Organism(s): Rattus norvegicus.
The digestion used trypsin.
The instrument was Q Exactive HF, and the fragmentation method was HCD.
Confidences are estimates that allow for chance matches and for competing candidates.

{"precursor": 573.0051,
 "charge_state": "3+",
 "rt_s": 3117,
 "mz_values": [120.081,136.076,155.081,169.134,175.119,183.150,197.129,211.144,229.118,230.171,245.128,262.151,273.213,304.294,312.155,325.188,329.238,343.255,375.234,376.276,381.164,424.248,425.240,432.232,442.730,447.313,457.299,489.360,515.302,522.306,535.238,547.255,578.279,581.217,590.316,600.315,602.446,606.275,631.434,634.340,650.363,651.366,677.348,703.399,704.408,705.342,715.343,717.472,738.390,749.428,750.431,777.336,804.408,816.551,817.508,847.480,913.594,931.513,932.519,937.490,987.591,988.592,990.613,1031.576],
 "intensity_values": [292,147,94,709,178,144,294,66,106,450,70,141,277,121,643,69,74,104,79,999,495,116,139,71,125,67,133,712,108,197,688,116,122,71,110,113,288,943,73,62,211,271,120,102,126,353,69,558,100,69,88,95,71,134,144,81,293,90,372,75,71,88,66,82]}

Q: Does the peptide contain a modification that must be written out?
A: Yes, the following: a TMT 6/10/11-plex tag on the N-terminus, trioxidation on C1 and a TMT 6/10/11-plex tag on K12.

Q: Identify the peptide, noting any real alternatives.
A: (+229.16)-C(+47.98)PGAVVPVDLLK(+229.16), 0.90

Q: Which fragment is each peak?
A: 376.276 y1; 489.360 y2; 602.446 y3; 717.472 y4; 913.594 y6; 457.299 y6 2+; 381.164 b1; 535.238 b3; 606.275 b4; 705.342 b5; 804.408 b6; 578.279 a4; 677.348 a5; 155.081 internal-PG; 169.134 internal-VP-CO; 197.129 internal-VP; 229.118 internal-DL; 312.155 internal-PVD; 325.188 internal-PGAV; 425.240 internal-PVDL; 230.171 tag ion

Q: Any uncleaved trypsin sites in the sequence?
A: Zero.

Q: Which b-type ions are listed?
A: b1, b3, b4, b5 and b6.